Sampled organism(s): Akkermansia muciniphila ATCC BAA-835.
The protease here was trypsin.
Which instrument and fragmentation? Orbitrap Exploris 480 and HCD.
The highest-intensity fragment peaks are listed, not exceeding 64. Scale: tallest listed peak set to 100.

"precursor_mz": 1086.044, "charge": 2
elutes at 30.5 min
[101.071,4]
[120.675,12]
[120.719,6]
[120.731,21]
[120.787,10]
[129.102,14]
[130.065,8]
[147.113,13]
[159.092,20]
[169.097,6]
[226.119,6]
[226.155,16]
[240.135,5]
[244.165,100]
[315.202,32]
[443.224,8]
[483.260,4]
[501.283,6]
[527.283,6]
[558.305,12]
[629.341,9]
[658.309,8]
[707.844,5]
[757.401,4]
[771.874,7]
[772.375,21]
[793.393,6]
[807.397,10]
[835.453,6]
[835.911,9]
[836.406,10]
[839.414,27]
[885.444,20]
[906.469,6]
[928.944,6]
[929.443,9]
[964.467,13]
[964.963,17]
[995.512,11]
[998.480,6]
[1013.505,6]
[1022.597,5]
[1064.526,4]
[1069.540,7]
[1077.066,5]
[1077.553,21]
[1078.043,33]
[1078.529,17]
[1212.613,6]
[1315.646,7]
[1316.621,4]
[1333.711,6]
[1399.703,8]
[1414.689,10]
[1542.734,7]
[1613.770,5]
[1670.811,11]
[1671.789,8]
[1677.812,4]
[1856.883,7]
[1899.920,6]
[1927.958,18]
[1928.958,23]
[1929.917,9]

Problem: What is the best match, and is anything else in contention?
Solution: MNQELRPETLCVQAGWAPK (confidence 0.99)

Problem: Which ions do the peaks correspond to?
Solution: 147.113 y1; 244.165 y2; 315.202 y3; 501.283 y4; 558.305 y5; 629.341 y6; 757.401 y7; 1399.703 y13; 772.375 b6; 998.480 b8; 1212.613 b10; 658.309 b11(2+); 1414.689 b12; 707.844 b12(2+); 1542.734 b13; 771.874 b13(2+); 1613.770 b14; 807.397 b14(2+); 1670.811 b15; 835.911 b15(2+); 1856.883 b16; 928.944 b16(2+); 964.467 b17(2+); 129.102 y1-18; 226.155 y2-18; 169.097 AP internal; 101.071 imm(Q); 159.092 imm(W); 836.406 b15(2+) M+1; 929.443 b16(2+) M+1; 964.963 b17(2+) M+1

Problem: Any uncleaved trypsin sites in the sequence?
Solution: No.

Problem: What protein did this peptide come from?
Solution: O-acetylhomoserine/O-acetylserine sulfhydrylase (Amuc_0790, B2UQ89), residues 5 to 23.